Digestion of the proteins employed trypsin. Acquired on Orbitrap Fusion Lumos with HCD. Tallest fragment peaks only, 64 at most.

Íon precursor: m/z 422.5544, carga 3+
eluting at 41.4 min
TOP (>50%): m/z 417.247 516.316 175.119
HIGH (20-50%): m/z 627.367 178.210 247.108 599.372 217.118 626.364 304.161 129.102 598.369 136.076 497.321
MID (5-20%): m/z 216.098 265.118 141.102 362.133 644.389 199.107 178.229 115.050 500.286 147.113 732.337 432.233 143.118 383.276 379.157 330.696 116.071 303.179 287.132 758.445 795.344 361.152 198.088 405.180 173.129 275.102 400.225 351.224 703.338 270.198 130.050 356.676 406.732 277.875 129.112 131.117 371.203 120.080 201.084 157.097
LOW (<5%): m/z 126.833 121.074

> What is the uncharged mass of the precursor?
The value is 1264.641 Da, the product of (m/z − 1.00728) and 3.

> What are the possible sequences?
EYSQK[GG]VLER - near certain, 99%

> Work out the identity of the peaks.
175.119 [y1] | 304.161 [y2] | 417.247 [y3] | 516.316 [y4] | 758.445 [y5] | 287.132 [y2-17] | 400.225 [y3-17] | 275.102 [b2-18] | 362.133 [b3-18] | 732.337 [b5-18] | 265.118 [a2] | 136.076 [immonium Y]

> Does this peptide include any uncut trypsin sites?
None present.

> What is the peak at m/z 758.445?
mz=758.445; ion=y5; description=the last 5 residues (KVLER), charge 1+